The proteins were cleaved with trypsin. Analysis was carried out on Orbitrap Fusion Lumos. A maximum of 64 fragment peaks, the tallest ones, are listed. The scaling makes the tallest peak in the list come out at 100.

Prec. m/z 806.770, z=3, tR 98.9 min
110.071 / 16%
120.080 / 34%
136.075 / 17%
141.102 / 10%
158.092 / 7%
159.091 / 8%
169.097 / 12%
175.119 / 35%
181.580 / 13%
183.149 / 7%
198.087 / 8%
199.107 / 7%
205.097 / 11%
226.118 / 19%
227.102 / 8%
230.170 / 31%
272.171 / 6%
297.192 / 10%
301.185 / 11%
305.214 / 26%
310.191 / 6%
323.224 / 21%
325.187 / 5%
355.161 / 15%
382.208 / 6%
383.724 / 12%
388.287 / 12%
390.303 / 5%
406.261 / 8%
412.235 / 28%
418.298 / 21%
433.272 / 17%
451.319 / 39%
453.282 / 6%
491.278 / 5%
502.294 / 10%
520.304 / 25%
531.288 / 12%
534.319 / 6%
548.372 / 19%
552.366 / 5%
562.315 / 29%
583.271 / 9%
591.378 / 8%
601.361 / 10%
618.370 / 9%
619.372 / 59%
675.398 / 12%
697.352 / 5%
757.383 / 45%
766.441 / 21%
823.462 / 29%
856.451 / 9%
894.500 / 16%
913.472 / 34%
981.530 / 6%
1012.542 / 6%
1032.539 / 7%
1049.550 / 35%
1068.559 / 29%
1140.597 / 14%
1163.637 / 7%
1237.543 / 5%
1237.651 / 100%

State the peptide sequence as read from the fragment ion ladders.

The precursor has m/z 806.770 and charge 3+, which gives a neutral mass of 2417.288 Da.

y ladder as read from the C-terminus, with water plus a proton (19.018) as the base:
y1 175.119: +156.101 = R
y ion 531.288: +356.169 = a gap, left open
y ion 757.383: +226.095 = a mass that would fit E + P
y ion 856.451: +99.068 = V
y ion 913.472: +57.021 = G
y ion 1012.542: +99.070 = V
y ion 1140.597: +128.055 = a mass that would fit Q, or A + G
y ion 1237.651: +97.054 = P
Last y ion to MH+: 1180.64 = a gap, left open

Take a proton (1.007) as the start and read the b series from the N-terminus:
b1 433.272: +432.265 = Q with the terminal +304.21
b2 520.304: +87.032 = S
b3 619.372: +99.068 = V
b4 766.441: +147.069 = F
b5 823.462: +57.021 = G
b6 894.500: +71.038 = A
b7 981.530: +87.030 = S
b8 1068.559: +87.029 = S

Given the precursor mass, the b ion at 1068.559 and the y ion at 1237.651 break bonds that are 113.09 apart: L/I

What the steps support is [TMTpro]-QSVFGASSLP<128.055>VGV<226.095><356.169>R; they leave the rest open. I and L are not distinguished.

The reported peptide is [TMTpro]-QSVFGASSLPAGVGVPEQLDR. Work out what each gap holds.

- AG: calculated 128.059, observed 128.055
- PE: calculated 226.095, observed 226.095
- QLD: calculated 356.170, observed 356.169
The whole peptide comes to 2417.288 Da, against 2417.288 measured.

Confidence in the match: 0.99
Peak annotations:
y12	1237.651
b3	619.372
y6	757.383
y1	175.119
y8	913.472
immonium F	120.080
b5	823.462
b8	1068.559
whole tag	305.214
b2	520.304
b4	766.441
PAG internal	226.118
b1	433.272
b6	894.500
PEQ internal	355.161
y11	1140.597
PA internal	169.097
y4	531.288
FG internal	205.097
PA-CO internal	141.102
b3-H2O	601.361
b2-H2O	502.294
y7	856.451
PEQLD internal	583.271
PE internal	227.102
a3	591.378
PE-CO internal	199.107
y1-NH3	158.092
b9-H2O	1163.637
PAGVG internal	382.208
b7	981.530
y9	1012.542
PAGV internal	325.187